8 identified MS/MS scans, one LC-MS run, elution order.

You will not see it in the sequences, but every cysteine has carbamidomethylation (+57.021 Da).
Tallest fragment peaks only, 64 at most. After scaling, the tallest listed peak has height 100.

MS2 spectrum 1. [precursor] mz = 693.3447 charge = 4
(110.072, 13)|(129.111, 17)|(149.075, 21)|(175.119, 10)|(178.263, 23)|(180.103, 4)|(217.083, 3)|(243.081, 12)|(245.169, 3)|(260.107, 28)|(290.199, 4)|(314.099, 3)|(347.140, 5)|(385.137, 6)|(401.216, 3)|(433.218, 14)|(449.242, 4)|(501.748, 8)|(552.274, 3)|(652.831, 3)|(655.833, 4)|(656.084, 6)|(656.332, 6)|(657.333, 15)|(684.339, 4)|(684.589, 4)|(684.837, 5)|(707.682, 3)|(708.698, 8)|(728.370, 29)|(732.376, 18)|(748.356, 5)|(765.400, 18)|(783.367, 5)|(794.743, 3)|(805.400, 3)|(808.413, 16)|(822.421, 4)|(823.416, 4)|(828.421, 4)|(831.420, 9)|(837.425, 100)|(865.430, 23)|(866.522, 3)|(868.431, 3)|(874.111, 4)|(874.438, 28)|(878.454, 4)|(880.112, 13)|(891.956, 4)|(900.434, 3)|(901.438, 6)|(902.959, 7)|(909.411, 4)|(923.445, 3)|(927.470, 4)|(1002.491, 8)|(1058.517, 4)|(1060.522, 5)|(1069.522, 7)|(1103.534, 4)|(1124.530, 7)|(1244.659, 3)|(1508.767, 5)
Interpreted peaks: 175.12 [y1 +R], 401.22 [y3 +PE], 657.33 [y6 +GQA], 728.37 [y7 +A], 865.43 [y8 +H], 433.22 [y8^2+], 1002.49 [y9 +H], 501.75 [y9^2+], 1103.53 [y10 +T], 552.27 [y10^2+], 748.36 [y14^2+], 902.96 [y17^2+ +PVL], 708.70 [y19^3+ +YR], 732.38 [y20^3+ +A], 765.40 [y21^3+ +V], 808.41 [y22^3+ +E], 837.43 [y23^3+ +S], 880.11 [y24^3+ +Q], 260.11 [b2 +MQ], 347.14 [b3 +S], 243.08 [b2-NH3], 217.08 [int. SE], 110.07 [immonium H]
Top candidate: MQSEVAYRPVLGTAYTHHAGQAPER at M+1
How sure: 99%
Alternatives: none
Modifications: none
Chemical formula: C120H185N37O37S
Cleavages seen: 15 of 24
Protein match: Virulence VirF1 protein (virF1, Q2K2D3)
Protein's organism: Rhizobium etli
Neutral mass: 2769.350 Da (M+1 peak)
Residues whose order the peaks leave open: Y7-R8, P9-L11, G12-Y15, G20-A22, P23-E24

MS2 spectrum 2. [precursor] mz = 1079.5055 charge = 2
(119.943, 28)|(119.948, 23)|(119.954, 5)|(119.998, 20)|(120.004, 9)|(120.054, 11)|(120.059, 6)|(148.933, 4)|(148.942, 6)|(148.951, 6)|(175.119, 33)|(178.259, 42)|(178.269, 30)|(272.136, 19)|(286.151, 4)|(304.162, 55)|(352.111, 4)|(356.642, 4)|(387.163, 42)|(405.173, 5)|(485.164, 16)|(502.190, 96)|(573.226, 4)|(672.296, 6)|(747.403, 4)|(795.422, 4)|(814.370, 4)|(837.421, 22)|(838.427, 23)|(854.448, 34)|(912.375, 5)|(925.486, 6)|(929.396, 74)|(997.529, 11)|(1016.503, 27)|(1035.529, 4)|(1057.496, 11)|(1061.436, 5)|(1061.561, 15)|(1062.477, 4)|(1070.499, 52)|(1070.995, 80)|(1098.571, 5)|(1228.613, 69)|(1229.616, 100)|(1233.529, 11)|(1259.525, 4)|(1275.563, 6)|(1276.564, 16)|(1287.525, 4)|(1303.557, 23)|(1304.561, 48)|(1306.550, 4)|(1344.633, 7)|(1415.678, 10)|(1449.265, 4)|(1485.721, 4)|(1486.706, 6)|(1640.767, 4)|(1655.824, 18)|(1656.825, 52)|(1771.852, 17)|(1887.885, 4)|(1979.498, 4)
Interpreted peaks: 175.12 [y1 +R], 854.45 [y8], 925.49 [y9 +A], 1228.61 [y12 +MTA], 1485.72 [y15 +AAD], 1655.82 [y17 +AV], 272.14 [b2 +RD], 387.16 [b3 +D], 502.19 [b4 +D], 573.23 [b5 +A], 672.30 [b6 +V], 814.37 [b8 +AA], 929.40 [b9 +D], 1303.56 [b13], 286.15 [y2-NH3], 837.42 [y8-NH3], 485.16 [b4-NH3], 912.38 [b9-NH3], 1275.56 [a13], 1070.50 [parent-NH3^2+], 838.43 [y8-NH3 isotope], 1071.00 [parent-NH3^2+ isotope], 1229.62 [y12 isotope], 1276.56 [a13 isotope], 1304.56 [b13 isotope], 1656.83 [y17 isotope]
Top candidate: RDDDAVAADMTAAPPAASQQR at M+1
How sure: 99%
Alternatives: none
Modifications: none
Chemical formula: C86H141N29O34S
Cleavages seen: 10 of 20
Protein match: Cell division protein FtsZ (ftsZ, Q2K6C8)
Protein's organism: Rhizobium etli
Neutral mass: 2156.996 Da (M+1 peak)
Residues whose order the peaks leave open: R1-D2, M10-A12, P14-Q20

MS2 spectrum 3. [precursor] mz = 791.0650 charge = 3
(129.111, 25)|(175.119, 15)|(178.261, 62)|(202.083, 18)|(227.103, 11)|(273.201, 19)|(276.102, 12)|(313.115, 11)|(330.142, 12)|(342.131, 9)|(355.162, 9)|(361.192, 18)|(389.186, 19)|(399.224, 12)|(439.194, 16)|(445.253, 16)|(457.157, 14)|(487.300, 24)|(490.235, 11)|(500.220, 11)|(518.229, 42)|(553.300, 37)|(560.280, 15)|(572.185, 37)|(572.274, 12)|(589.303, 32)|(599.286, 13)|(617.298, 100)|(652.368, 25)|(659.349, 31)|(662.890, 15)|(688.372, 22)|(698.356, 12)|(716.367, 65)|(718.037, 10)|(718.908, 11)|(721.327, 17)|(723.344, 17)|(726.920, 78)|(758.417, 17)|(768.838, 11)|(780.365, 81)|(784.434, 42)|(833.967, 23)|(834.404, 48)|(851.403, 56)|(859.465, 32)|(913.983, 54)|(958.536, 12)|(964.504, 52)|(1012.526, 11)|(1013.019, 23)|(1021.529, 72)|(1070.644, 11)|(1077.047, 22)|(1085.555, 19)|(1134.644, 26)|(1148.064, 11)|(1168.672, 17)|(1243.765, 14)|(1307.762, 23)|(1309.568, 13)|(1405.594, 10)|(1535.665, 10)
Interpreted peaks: 175.12 [y1 +R], 487.30 [y4 +VVN], 659.35 [y6 +GD], 758.42 [y7 +V], 859.47 [y8 +T], 958.54 [y9 +V], 1168.67 [y11 +PL], 662.89 [y12^2+ +R], 726.92 [y13^2+ +Q], 784.43 [y14^2+ +N(deam)], 833.97 [y15^2+ +V], 913.98 [y16^2+ +C], 964.50 [y17^2+ +T], 1021.53 [y18^2+ +N], 1085.56 [y19^2+ +Q], 202.08 [b2 +SN], 330.14 [b3 +Q], 1012.53 [y18-H2O^2+], 1013.02 [y18-NH3^2+], 1077.05 [y19-NH3^2+], 313.12 [b3-NH3]
Top candidate: SNQNTCVN(deam)QRPLVTVGDVVNR
How sure: 95%
Alternatives: none
Modifications: deamidation on N8
Chemical formula: C96H163N33O35S
Cleavages seen: 15 of 20
Protein match: DNA-directed RNA polymerase subunit beta (rpoB, Q2K9M4)
Protein's organism: Rhizobium etli
Neutral mass: 2370.173 Da
Residues whose order the peaks leave open: S1-N2, P11-L12, G16-D17, V18-N20

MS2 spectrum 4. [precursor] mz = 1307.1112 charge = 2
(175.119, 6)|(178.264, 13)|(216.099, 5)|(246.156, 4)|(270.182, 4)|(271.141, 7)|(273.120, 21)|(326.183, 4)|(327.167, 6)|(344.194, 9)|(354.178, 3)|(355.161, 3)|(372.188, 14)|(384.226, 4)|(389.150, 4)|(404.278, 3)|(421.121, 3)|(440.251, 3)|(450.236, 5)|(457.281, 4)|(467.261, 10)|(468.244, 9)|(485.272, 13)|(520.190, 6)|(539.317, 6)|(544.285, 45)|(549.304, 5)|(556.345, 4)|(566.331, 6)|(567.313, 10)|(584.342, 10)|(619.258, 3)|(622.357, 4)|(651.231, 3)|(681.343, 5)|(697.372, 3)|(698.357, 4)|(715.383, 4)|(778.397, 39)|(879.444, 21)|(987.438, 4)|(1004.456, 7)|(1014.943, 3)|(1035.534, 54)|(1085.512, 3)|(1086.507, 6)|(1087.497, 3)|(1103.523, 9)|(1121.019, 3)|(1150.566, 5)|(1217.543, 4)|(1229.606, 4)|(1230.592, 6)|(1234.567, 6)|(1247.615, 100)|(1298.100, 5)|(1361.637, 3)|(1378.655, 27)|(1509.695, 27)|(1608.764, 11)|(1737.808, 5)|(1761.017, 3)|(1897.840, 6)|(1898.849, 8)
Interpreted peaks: 175.12 [y1 +R], 246.16 [y2 +A], 544.29 [y5 +PSN], 681.34 [y6 +H], 778.40 [y7 +P], 879.44 [y8 +T], 1035.53 [y10 +GV], 1150.57 [y11 +D], 1247.62 [y12 +P], 1378.66 [y13 +M], 1509.70 [y14 +M], 1608.76 [y15 +V], 1737.81 [y16 +E], 1897.84 [y17 +C], 1014.94 [y18^2+ +M], 1121.02 [y20^2+ +LV], 216.10 [b2 +TN], 273.12 [b3 +G], 372.19 [b4 +V], 485.27 [b5 +L], 584.34 [b6 +V], 715.38 [b7 +M], 1004.46 [b9 +CE], 1103.52 [b10 +V], 1234.57 [b11 +M], 1229.61 [y12-H2O], 1230.59 [y12-NH3], 1361.64 [y13-NH3], 354.18 [b4-H2O], 355.16 [b4-NH3], 467.26 [b5-H2O], 468.24 [b5-NH3], 566.33 [b6-H2O], 567.31 [b6-NH3], 697.37 [b7-H2O], 698.36 [b7-NH3], 1085.51 [b10-H2O], 1086.51 [b10-NH3], 1217.54 [b11-NH3], 344.19 [a4], 457.28 [a5], 556.35 [a6], 1298.10 [parent-NH3^2+], 270.18 [int. GVL], 271.14 [int. NGV], 384.23 [int. NGVL], 389.15 [int. CEV], 421.12 [int. MCE], 520.19 [int. VMCE], 1898.85 [y17 isotope]
Top candidate: TNGVLVMCEVMMPDGVTPHPSNAR at M+1
How sure: 99%
Alternatives: none
Modifications: only the fixed ones
Chemical formula: C108H178N32O35S4
Cleavages seen: 19 of 23
Protein match: Glutamine synthetase (glnII, Q2K5L6)
Protein's organism: Rhizobium etli
Neutral mass: 2612.208 Da (M+1 peak)
Residues whose order the peaks leave open: T1-N2, G15-V16, P20-N22

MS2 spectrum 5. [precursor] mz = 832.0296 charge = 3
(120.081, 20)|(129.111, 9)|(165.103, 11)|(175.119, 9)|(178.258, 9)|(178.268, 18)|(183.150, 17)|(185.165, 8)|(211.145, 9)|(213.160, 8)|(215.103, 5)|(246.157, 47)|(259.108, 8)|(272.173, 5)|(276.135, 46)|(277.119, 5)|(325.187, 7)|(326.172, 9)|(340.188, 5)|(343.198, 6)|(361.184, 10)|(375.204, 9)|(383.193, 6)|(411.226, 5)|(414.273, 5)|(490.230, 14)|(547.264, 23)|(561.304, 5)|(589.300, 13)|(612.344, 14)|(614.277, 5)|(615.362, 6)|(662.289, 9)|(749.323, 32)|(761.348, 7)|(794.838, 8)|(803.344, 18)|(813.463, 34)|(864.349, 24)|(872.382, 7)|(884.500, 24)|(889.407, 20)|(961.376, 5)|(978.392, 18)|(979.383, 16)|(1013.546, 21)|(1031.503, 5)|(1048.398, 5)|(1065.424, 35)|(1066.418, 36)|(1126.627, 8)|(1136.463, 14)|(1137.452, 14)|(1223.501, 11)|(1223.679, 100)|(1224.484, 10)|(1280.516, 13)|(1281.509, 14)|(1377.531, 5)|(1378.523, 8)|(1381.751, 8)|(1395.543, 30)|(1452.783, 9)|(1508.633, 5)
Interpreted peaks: 175.12 [y1 +R], 246.16 [y2 +A], 361.18 [y3 +D], 547.26 [y4 +W], 662.29 [y5 +D], 749.32 [y6 +S], 864.35 [y7 +D], 978.39 [y8 +N], 1065.42 [y9 +S], 1136.46 [y10 +A], 1223.50 [y11 +S], 1280.52 [y12 +G], 1395.54 [y13 +N(deam)], 1508.63 [y14 +L], 803.34 [y15^2+ +P], 276.14 [b2 +FQ], 375.20 [b3 +V], 490.23 [b4 +D], 589.30 [b5 +V], 761.35 [b7 +GD], 889.41 [b8 +Q], 961.38 [y8-NH3], 1048.40 [y9-NH3], 1377.53 [y13-H2O], 1378.52 [y13-NH3], 794.84 [y15-NH3^2+], 259.11 [b2-NH3], 872.38 [b8-NH3], 561.30 [a5], 183.15 [int. PL-CO], 211.15 [int. PL], 215.10 [int. VD], 326.17 [int. PLN(deam)], 383.19 [int. PLN(deam)G], 120.08 [immonium F], 1066.42 [y9 isotope], 1281.51 [y12 isotope]
Top candidate: FQVDVGDQPLN(deam)GSASNDSDWDAR
How sure: 98%
Alternatives: none
Modifications: deamidation on N11
Chemical formula: C104H152N30O42
Cleavages seen: 20 of 22
Neutral mass: 2493.067 Da
Residues whose order the peaks leave open: F1-Q2, G6-D7

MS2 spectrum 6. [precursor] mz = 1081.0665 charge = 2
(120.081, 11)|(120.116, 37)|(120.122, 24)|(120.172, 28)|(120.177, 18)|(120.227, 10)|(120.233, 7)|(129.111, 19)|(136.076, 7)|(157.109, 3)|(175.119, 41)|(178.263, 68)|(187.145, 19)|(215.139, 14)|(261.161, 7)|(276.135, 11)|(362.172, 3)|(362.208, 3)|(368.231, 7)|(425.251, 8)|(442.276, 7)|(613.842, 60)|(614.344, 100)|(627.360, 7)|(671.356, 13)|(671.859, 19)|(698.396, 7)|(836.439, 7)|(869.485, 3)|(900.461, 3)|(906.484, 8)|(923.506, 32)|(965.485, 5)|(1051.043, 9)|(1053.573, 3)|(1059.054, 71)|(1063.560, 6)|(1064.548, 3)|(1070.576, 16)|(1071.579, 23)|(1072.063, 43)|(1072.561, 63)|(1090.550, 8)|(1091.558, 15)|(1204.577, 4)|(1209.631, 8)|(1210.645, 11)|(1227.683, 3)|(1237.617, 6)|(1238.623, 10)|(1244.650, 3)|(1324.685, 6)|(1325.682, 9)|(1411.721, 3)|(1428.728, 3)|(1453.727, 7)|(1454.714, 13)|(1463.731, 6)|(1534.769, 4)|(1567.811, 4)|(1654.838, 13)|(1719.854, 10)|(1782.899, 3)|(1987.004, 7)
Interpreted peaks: 175.12 [y1 +R], 442.28 [y4 +GPL], 627.36 [y6 +GQ], 698.40 [y7 +A], 923.51 [y9 +PQ], 1070.58 [y10 +F], 613.84 [y11^2+ +R], 671.36 [y12^2+ +D], 215.14 [b2 +TI], 362.21 [b3 +F], 1090.55 [b9], 1237.62 [b10 +F], 157.11 [y1-H2O], 368.23 [y3-NH3], 425.25 [y4-NH3], 906.48 [y9-NH3], 1324.69 [y12-NH3], 1453.73 [y13-NH3], 187.15 [a2], 1209.63 [a10], 261.16 [int. IF], 276.14 [int. FQ], 120.08 [immonium F], 614.34 [y11^2+ isotope], 671.86 [y12^2+ isotope], 1071.58 [y10 isotope], 1091.56 [b9 isotope], 1210.65 [a10 isotope], 1238.62 [b10 isotope], 1325.68 [y12-NH3 isotope]
Top candidate: TIFQSLEDRFPQAGQGPLR at M+1
How sure: 85%
Alternatives: TIFQ(deam)SLEDRFPQAGQGPLR - 10%
The extra dalton could be deamidation or an isotope peak.
Modifications: none
Chemical formula: C96H150N28O29
Cleavages seen: 10 of 18
Protein match: Probable ATP-binding protein YbiT (RHE_PB00012, Q2K1U2)
Protein's organism: Rhizobium etli
Neutral mass: 2160.118 Da (M+1 peak)
Residues whose order the peaks leave open: T1-I2, Q4-E7, P11-Q12, G14-Q15, G16-L18

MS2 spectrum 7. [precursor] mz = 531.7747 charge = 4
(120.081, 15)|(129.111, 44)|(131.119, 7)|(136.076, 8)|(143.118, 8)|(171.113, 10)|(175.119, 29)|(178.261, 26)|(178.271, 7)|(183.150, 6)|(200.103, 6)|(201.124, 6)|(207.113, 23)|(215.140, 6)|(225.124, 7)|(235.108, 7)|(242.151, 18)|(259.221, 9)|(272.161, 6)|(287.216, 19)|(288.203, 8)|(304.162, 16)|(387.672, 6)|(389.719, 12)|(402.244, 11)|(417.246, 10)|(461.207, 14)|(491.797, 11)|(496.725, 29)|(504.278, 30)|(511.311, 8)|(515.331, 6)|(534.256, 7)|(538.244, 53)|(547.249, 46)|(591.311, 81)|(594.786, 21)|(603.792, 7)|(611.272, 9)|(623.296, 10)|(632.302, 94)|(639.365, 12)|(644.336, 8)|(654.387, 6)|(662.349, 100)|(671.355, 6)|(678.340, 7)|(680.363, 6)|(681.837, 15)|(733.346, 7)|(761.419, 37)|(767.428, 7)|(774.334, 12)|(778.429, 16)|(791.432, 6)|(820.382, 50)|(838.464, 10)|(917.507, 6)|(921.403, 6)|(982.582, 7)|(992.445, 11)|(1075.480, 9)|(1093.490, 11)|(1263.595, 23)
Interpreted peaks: 175.12 [y1 +R], 304.16 [y2 +E], 417.25 [y3 +I], 504.28 [y4 +S], 591.31 [y5 +S], 662.35 [y6 +A], 761.42 [y7 +V], 917.51 [y9 +GV], 611.27 [b5], 774.33 [b6 +Y], 387.67 [b6^2+], 921.40 [b7 +F], 461.21 [b7^2+], 992.45 [b8 +A], 496.73 [b8^2+], 1093.49 [b9 +T], 547.25 [b9^2+], 603.79 [b10^2+ +L], 1263.60 [b11 +G], 632.30 [b11^2+], 681.84 [b12^2+ +V], 644.34 [y6-H2O], 1075.48 [b9-H2O], 538.24 [b9-H2O^2+], 594.79 [b10-H2O^2+], 623.30 [b11-H2O^2+], 143.12 [int. LG-CO], 171.11 [int. LG], 201.12 [int. SI], 215.14 [int. TL], 272.16 [int. TLG], 120.08 [immonium F], 136.08 [immonium Y]
Top candidate: DRHAMYFATLGVVASSIER at M+1
How sure: 99%
Alternatives: none
Modifications: none
Chemical formula: C93H147N27O28S
Cleavages seen: 14 of 18
Protein match: Adenylosuccinate lyase (purB, Q2K7Y3)
Protein's organism: Rhizobium etli
Neutral mass: 2123.070 Da (M+1 peak)
Residues whose order the peaks leave open: D1-M5

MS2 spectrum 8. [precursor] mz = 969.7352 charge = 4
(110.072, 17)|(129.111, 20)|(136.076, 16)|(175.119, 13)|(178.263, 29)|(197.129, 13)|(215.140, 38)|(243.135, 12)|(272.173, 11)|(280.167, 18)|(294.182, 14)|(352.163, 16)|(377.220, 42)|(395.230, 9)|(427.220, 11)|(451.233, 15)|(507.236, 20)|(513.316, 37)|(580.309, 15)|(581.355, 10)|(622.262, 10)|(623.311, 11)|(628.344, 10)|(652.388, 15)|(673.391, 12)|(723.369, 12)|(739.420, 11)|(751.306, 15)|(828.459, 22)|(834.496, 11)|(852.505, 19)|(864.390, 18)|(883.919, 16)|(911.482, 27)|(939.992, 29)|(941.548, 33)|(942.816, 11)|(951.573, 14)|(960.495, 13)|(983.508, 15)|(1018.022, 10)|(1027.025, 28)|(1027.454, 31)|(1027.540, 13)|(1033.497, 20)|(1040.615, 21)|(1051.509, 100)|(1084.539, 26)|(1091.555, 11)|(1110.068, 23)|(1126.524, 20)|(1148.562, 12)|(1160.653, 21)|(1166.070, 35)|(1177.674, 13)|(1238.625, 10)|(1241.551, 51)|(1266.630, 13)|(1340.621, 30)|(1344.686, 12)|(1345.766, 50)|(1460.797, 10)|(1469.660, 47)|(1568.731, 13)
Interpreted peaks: 175.12 [y1 +R], 272.17 [y2 +P], 513.32 [y5 +AGL], 628.34 [y6 +D], 828.46 [y8 +SI], 941.55 [y9 +I], 1040.62 [y10 +V], 1177.67 [y11 +H], 1345.77 [y13 +PA], 673.39 [y13^2+], 1460.80 [y14 +D], 911.48 [y17^2+ +PYT], 939.99 [y18^2+ +G], 983.51 [y19^2+ +S], 1027.03 [y20^2+ +S], 1084.54 [y21^2+ +D], 1166.07 [y22^2+ +Y], 243.14 [b2 +EI], 580.31 [b5 +SLH], 1051.51 [b10], 1148.56 [b11 +P], 623.31 [b12^2+ +P], 1344.69 [b13 +V], 723.37 [b14^2+ +T], 1160.65 [y11-NH3], 1018.02 [y20-H2O^2+], 1033.50 [b10-H2O], 1340.62 [b26-H2O^2+], 215.14 [a2], 197.13 [int. PV], 294.18 [int. PPV], 395.23 [int. PPVT], 110.07 [immonium H], 136.08 [immonium Y]
Top candidate: EISLHPTSGEPPVTVYDSSGPYTDPAHVISIDAGLPR at M+1
How sure: 99%
Alternatives: none
Modifications: none
Chemical formula: C172H264N44O58
Cleavages seen: 23 of 36
Protein match: Phosphomethylpyrimidine synthase (thiC, Q2K206)
Protein's organism: Rhizobium etli
Neutral mass: 3874.912 Da (M+1 peak)
Residues whose order the peaks leave open: E1-I2, S3-H5, P6-E10, P21-T23, P25-A26, S30-I31, A33-L35

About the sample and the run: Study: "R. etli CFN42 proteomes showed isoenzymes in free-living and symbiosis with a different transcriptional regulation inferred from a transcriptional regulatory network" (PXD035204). Species sampled: Rhizobium etli CFN 42. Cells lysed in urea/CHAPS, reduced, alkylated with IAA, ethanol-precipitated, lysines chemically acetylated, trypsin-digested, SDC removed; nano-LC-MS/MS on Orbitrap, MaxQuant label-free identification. Sample details: strain: CFN42; material: free-living cells; setting: free-living culture; time: 6 h growth; medium: minimal medium with ammonium chloride and succinate. Protease used: trypsin. MS2 spectra: HCD, acquired on LTQ.